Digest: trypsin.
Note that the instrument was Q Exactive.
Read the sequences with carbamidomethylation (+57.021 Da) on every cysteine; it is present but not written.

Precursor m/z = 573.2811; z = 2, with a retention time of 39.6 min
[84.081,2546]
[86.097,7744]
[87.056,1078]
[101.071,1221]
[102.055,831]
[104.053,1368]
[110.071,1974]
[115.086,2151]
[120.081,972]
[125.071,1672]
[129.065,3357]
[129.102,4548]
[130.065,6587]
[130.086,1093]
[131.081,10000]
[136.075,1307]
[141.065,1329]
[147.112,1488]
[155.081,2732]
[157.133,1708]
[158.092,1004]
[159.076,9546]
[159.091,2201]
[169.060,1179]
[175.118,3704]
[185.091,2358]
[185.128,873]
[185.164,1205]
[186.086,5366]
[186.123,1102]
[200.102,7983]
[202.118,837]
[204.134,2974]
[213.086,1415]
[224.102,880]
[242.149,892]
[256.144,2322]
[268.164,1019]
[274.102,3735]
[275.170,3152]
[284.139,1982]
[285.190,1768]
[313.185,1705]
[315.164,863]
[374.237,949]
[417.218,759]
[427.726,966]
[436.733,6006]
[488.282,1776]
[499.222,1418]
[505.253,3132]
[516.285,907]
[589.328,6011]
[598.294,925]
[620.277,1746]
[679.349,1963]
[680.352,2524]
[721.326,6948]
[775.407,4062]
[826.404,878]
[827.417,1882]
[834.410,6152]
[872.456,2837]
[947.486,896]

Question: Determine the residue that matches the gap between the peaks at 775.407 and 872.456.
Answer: The difference is 97.049, which corresponds to proline (P), residue mass 97.053.

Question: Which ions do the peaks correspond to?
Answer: 147.112 y1 +K, 204.134 y2 +G, 275.170 y3 +A, 374.237 y4 +V, 488.282 y5 +N, 589.328 y6 +T, 775.407 y7 +W, 872.456 y8 +P, 436.733 y8²⁺, 159.076 b2 +SA, 274.102 b3 +D, 129.102 y1-H2O, 130.086 y1-NH3, 186.123 y2-H2O, 427.726 y8-H2O²⁺, 141.065 b2-H2O, 131.081 a2, 315.164 TNV internal, 598.294 PWTNV internal, 84.081 Imm-K-NH3, 87.056 Imm-N, 159.091 Imm-W

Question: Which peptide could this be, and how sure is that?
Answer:
1. SADPWTNVAGK, 99%

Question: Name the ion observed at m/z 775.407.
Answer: m/z 775.407 is assigned as y7, that is, the last 7 residues (WTNVAGK), charge 1+.

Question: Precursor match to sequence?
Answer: Calculated m/z 573.2829 implies an error of -3.2 ppm.